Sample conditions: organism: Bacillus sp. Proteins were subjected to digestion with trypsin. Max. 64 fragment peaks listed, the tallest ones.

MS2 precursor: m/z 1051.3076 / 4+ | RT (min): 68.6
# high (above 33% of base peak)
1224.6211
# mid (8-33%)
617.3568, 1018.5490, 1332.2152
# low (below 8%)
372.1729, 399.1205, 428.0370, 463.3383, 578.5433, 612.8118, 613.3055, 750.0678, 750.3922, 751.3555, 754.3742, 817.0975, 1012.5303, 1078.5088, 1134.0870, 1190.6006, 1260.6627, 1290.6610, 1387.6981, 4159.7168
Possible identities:
- EIEISGIRKFSNLVAQHEDVISLTIGQPDFFTPHHVK (0.60)
Observed mass: 4201.201 Da
Marked peaks:
mz,ion
617.36,y5+
1012.53,y8+
1224.62,y10+
612.81,y10++
1018.55,y18++
372.17,b3+
1332.22,b24-NH3++